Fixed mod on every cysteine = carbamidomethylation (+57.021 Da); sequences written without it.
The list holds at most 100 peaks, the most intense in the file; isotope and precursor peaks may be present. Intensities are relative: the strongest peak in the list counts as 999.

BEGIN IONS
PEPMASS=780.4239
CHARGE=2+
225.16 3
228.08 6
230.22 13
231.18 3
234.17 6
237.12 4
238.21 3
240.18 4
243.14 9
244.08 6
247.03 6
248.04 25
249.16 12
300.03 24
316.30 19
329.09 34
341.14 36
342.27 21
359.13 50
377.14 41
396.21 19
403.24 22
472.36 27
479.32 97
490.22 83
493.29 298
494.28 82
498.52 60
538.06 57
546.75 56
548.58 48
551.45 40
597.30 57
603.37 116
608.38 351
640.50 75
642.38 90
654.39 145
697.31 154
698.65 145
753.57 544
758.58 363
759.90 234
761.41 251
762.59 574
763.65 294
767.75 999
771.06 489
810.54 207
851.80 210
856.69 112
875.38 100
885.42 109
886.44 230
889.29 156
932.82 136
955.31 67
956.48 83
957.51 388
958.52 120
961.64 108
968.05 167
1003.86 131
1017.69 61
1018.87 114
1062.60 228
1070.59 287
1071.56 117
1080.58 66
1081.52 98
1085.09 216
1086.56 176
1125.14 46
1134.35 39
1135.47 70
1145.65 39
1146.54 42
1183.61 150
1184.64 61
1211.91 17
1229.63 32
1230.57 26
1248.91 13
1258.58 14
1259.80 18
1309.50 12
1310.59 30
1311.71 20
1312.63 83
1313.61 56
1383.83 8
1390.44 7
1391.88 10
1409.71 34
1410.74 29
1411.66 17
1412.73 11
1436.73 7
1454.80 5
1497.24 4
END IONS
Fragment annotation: 479.32 is y4 | 886.44 is y7 +EYD | 957.51 is y8 +A | 1070.59 is y9 +I | 1183.61 is y10 +I | 1312.63 is y11 +E | 248.04 is b2 +DK[Label:2H(4)] | 377.14 is b3 +E | 490.22 is b4 +I | 603.37 is b5 +I | 1081.52 is b9 | 1310.59 is b11 +TQ | 1409.71 is b12 +V | 359.13 is b3-H2O | 472.36 is b4-H2O | 771.06 is p-H2O 2+ | 958.52 is y8 iso1 | 1071.56 is y9 iso1 | 1184.64 is y10 iso1 | 1311.71 is b11 iso1 | 1313.61 is y11 iso1 | 1410.74 is b12 iso1
Putative peptide: DK[Label:2H(4)]EIIAEYDTQVK[Label:2H(4)] - 99%
Modified residues: a SILAC label on K2 and a SILAC label on K13; Share of listed intensity explained: 25%; Backbone bonds with an ion: 8 of 12; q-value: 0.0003; Precursor neutral mass: 1558.833 Da; Stretches of unproven order: D1-K2, E7-D9, T10-Q11

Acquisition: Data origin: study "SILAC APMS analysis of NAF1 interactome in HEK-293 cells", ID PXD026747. Species: Homo sapiens. Sample conditions: strain: Flp-In T-REx 293; material: cells; time: 3 h induction. Enzyme: trypsin. These spectra were measured on LTQ Orbitrap Elite. Low-resolution MS/MS; allow 0.5 m/z on fragment masses.